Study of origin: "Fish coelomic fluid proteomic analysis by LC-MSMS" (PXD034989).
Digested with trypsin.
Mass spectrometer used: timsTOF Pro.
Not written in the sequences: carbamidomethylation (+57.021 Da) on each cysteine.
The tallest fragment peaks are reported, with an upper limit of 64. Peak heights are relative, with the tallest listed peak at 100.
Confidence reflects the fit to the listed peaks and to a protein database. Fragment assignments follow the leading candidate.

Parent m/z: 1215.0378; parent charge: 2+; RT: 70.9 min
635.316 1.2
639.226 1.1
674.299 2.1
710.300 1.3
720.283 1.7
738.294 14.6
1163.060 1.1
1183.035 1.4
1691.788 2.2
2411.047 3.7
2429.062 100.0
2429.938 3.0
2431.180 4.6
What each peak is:
y5	635.316
y15	1691.788
b6	639.226
b7	738.294
y12-NH3^2	674.299
b7-H2O	720.283
a7	710.300
p-CH4SO^2	1183.035
p	2429.062
Call: M[Oxidation]GTAMMVPTEDGDLDLTCTNLK (30%); alternatively MGTAMM[Oxidation]VPTEDGDLDLTCTNLK (20%); alternatively MGTAM[Oxidation]MVPTEDGDLDLTCTNLK (10%); alternatively something unlisted (40%)
The doubt is over which residue is modified.
Measured neutral mass: 2428.061 Da